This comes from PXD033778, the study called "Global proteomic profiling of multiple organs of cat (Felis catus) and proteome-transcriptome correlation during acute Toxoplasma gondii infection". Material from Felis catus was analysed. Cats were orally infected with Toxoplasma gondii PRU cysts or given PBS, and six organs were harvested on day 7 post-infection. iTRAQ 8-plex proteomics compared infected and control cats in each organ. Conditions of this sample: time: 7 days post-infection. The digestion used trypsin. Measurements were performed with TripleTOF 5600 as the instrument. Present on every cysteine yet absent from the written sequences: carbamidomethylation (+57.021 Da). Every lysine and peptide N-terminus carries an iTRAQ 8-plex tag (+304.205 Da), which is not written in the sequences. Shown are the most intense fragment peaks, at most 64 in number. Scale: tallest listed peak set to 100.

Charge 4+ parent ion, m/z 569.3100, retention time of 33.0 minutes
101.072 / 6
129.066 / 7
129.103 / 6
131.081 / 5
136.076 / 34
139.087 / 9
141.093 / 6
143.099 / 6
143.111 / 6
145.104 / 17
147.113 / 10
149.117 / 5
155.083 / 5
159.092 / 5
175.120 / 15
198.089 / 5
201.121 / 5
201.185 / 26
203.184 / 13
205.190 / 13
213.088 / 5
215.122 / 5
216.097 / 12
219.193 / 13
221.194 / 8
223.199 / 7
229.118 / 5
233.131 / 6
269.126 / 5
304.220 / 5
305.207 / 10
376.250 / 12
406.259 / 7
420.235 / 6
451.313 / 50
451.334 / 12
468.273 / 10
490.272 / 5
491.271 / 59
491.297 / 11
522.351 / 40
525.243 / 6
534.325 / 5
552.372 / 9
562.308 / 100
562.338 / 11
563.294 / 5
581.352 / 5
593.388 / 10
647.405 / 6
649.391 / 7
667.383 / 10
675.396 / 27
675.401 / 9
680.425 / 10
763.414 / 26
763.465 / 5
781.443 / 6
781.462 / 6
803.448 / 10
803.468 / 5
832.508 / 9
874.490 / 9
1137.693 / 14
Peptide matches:
#1 ADALQAGASQFETSAAK 99%
Mods: only the fixed ones
Formula: C84[13C]14H160N26[15N]2O33
Mass error: -0.2 ppm
Explained intensity: 46%
Bonds covered: 11 of 16
Marked peaks:
- 129.066: AG internal
- 216.097: SQ internal
- 305.207: intact tag
- 376.250: b(1)
- 451.313: y(1)
- 491.271: b(2)
- 522.351: y(2)
- 534.325: a(3)
- 562.308: b(3)
- 593.388: y(3)
- 675.396: b(4)
- 680.425: y(4)
- 763.465: y(5)-H2O
- 781.462: y(5)
- 803.448: b(5)
- 874.490: b(6)